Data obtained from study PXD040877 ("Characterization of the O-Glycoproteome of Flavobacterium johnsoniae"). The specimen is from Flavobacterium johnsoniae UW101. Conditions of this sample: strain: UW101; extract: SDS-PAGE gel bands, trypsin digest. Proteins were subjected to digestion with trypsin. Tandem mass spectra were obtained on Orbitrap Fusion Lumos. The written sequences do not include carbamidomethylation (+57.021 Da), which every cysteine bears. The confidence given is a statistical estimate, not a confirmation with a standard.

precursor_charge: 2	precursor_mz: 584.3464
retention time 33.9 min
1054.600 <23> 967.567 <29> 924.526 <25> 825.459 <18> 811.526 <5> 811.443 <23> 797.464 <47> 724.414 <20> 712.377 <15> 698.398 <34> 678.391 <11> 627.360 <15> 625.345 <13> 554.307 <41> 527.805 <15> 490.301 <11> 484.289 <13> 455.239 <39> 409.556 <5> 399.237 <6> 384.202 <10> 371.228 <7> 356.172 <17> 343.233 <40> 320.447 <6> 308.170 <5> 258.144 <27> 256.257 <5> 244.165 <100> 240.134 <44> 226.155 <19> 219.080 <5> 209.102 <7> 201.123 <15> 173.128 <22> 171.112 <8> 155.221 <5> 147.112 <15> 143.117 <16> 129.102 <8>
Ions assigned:
- 147.112: y1
- 244.165: y2
- 343.233: y3
- 490.301: y4
- 627.360: y5
- 698.398: y6
- 797.464: y7
- 399.237: y7++
- 967.567: y9
- 484.289: y9++
- 1054.600: y10
- 527.805: y10++
- 201.123: b2
- 258.144: b3
- 371.228: b4
- 678.391: b7
- 825.459: b8
- 924.526: b9
- 129.102: y1-H2O
- 226.155: y2-H2O
- 240.134: b3-H2O
- 173.128: a2
- 143.117: internal GI-CO
- 171.112: internal GI
- 209.102: internal AH
- 308.170: internal VAH
- 356.172: internal AHF
- 384.202: internal HFV
- 455.239: internal VAHF
Best match: LSGIVAHFVPK
Assignment confidence: 99%
Could also be: nothing close
PTMs: none; Chemical formula: C56H90N14O13; Precursor mass error: -2.5 ppm; Intensity explained: 82%; Source protein: GH3 auxin-responsive promoter (Fjoh_1025, A5FL67); Location: 164-174; Protein's organism: Flavobacterium johnsoniae; Observed mass: 1166.678 Da